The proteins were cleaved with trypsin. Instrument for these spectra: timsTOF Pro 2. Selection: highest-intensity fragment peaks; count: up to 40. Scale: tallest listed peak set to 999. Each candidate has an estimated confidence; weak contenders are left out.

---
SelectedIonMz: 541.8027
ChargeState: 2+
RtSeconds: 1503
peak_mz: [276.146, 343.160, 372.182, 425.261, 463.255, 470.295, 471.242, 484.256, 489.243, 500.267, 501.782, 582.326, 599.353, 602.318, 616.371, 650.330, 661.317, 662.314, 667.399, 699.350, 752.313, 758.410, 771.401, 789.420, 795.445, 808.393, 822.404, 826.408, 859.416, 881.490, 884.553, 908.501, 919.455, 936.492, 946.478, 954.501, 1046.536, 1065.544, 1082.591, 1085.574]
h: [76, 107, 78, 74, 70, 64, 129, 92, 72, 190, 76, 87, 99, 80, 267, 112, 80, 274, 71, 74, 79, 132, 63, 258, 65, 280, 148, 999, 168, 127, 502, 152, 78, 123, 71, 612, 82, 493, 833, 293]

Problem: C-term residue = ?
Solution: K = lysine.

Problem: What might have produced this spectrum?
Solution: KKGADVW[+3.9949]FK - probable, 90%

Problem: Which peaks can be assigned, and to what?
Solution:
| m/z | ion |
|---|---|
| 826.41 | y7 |
| 1082.59 | p |
| 954.50 | y8 |
| 808.39 | y7-H2O |
| 789.42 | b7 |
| 908.50 | a8 |
| 936.49 | b8 |
| 343.16 | int. GADV |
| 599.35 | b6 |
| 484.26 | y3 |
| 582.33 | b6-NH3 |
| 919.46 | b8-NH3 |

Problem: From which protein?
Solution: Protein S100-A8 (S100A8, P05109), residues 48 to 56.

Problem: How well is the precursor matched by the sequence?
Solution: Taking 541.8033 as the calculated m/z, the error equals -1.1 ppm.

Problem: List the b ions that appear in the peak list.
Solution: b6, b7 and b8.